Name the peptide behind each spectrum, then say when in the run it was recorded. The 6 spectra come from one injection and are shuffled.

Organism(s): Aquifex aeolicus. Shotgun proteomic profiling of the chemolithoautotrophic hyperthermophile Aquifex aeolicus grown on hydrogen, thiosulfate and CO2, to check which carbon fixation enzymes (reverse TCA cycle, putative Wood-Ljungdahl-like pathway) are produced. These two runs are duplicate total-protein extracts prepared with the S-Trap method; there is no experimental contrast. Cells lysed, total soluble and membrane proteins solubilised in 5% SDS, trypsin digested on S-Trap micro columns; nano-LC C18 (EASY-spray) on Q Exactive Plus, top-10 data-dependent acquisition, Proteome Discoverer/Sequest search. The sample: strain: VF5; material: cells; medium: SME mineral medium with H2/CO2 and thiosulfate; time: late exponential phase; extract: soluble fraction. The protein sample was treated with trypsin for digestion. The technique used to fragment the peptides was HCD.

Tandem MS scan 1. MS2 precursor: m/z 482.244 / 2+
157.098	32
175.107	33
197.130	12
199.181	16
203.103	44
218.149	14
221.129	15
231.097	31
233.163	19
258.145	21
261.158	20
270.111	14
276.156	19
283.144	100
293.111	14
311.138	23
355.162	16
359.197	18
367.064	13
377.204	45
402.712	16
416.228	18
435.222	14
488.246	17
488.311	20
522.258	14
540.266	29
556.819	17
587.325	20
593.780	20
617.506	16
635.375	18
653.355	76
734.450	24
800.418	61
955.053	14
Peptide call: YFLYTEK
P(correct): 0.99
Other contenders: none
Fragment matches: int TE-CO = 203.103; int TE = 231.097; int FL-CO = 233.163; y2-H2O+ = 258.145; int FL = 261.158; y2+ = 276.156; a2+ = 283.144; b2+ = 311.138; y3-H2O+ = 359.197; y3+ = 377.204; y4-H2O+ = 522.258; y4+ = 540.266; y5+ = 653.355; y6+ = 800.418
Eluted at 72.2 min

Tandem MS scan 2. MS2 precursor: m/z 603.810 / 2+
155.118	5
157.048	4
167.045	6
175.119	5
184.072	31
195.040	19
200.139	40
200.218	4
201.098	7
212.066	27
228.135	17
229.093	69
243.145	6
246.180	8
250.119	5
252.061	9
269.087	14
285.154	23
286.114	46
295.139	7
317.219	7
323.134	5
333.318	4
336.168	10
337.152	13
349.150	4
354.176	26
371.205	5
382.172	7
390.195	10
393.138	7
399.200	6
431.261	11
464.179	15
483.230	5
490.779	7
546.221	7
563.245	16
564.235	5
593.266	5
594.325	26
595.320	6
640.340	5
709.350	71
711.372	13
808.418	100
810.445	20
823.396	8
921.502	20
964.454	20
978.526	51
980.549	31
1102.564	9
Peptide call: NNGLVDYNAVK
P(correct): 0.99
Other contenders: none
Fragment matches: a2+ = 201.098; b2-NH3+ = 212.066; b2+ = 229.093; y2+ = 246.180; b3-NH3+ = 269.087; int NGL = 285.154; b3+ = 286.114; y3+ = 317.219; int YNA = 349.150; a4+ = 371.205; b4-NH3+ = 382.172; int DYN = 393.138; b4+ = 399.200; y4+ = 431.261; int DYNA = 464.179; y5+ = 594.325; y6+ = 709.350; y7+ = 808.418; y8+ = 921.502; y9+ = 978.526
Eluted at 64.8 min

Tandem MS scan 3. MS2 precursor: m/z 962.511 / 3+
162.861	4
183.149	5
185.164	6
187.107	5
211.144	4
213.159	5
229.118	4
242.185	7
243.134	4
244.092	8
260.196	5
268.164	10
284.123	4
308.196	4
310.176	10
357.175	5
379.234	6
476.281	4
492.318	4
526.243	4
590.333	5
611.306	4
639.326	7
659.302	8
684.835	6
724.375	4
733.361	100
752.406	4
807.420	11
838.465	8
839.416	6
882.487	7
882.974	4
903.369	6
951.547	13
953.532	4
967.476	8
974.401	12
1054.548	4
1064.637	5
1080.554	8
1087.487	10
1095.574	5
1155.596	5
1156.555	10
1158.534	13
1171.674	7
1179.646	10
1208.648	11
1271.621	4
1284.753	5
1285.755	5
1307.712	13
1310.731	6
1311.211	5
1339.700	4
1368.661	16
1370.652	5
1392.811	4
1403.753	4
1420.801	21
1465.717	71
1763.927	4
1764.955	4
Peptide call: VLKPADVDLLDQLPPLALAEDYGEYK
P(correct): 0.99
Other contenders: none
Fragment matches: a2+ = 185.164; b4-NH3++ = 211.144; b2+ = 213.159; int DL = 229.118; int LK = 242.185; int DQ = 244.092; int PAD = 284.123; int LPP = 308.196; y2+ = 310.176; int LDQ = 357.175; int PPLA = 379.234; b9++ = 476.281; b5-NH3+ = 492.318; b11++ = 590.333; int PADVDL = 611.306; y5+ = 659.302; y12++ = 684.835; y13++ = 733.361; b8+ = 838.465; y7+ = 903.369; b9+ = 951.547; y8+ = 974.401; b10+ = 1064.637; y9+ = 1087.487; y10+ = 1158.534; b11+ = 1179.646; y11+ = 1271.621; b12+ = 1307.712; y12+ = 1368.661; a13+ = 1392.811; b13+ = 1420.801; y13+ = 1465.717
Eluted at 141.4 min

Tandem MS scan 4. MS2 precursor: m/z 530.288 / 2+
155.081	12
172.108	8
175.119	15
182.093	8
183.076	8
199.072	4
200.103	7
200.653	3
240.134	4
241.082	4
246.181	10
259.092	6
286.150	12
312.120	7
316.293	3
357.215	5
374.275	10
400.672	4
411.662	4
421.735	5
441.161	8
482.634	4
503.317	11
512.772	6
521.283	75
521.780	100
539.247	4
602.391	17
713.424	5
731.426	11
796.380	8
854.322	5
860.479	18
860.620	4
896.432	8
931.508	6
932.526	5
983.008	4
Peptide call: QAEEVEKVK
P(correct): 0.99
Other contenders: none
Fragment matches: a2+ = 172.108; b2-H2O+ = 182.093; b2-NH3+ = 183.076; b2+ = 200.103; int EE-H2O = 241.082; y2+ = 246.181; int EE = 259.092; b3-NH3+ = 312.120; y6-H2O++ = 357.215; y3+ = 374.275; y7-H2O++ = 421.735; b4-NH3+ = 441.161; y4+ = 503.317; prec-H2O++ = 521.283; prec-NH3++ = 521.780; b5-H2O+ = 539.247; y5+ = 602.391; y6-H2O+ = 713.424; y6+ = 731.426; b7-H2O+ = 796.380; y7+ = 860.479; b8-NH3+ = 896.432; y8+ = 931.508
Eluted at 11.7 min

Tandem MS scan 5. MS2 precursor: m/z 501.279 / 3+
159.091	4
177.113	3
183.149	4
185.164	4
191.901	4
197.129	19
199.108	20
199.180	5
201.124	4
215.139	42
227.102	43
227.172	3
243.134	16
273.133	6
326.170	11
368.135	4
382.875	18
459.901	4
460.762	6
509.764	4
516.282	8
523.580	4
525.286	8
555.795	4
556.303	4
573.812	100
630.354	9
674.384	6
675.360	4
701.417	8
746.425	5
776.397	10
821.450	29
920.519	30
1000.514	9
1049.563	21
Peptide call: EILPEVFERLEK
P(correct): 0.99
Other contenders: none
Fragment matches: int PE-CO = 199.108; a2+ = 215.139; int PE = 227.102; b2+ = 243.134; int PEV = 326.170; y9+++ = 382.875; y7++ = 460.762; y8-H2O++ = 516.282; y8++ = 525.286; y9++ = 573.812; y10++ = 630.354; y5+ = 674.384; y6+ = 821.450; y7+ = 920.519; y8+ = 1049.563
Eluted at 125.3 min

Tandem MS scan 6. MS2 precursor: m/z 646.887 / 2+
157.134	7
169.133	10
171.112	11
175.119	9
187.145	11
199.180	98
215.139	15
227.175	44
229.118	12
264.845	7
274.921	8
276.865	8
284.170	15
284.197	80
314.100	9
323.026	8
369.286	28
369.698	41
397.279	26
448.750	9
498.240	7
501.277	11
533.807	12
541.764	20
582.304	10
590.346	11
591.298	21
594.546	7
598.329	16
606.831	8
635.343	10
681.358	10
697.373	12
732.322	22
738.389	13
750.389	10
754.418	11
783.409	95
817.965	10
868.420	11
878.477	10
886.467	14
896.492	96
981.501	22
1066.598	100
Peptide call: LIGILGQNSLHK
P(correct): 0.99
Other contenders: none
Fragment matches: int IG = 171.112; a2+ = 199.180; b2+ = 227.175; y2+ = 284.170; b3+ = 284.197; a4+ = 369.286; b4+ = 397.279; y8++ = 448.750; y10++ = 533.807; y11++ = 590.346; y5+ = 598.329; y7+ = 783.409; y8-H2O+ = 878.477; y8+ = 896.492; y10+ = 1066.598
Eluted at 80.6 min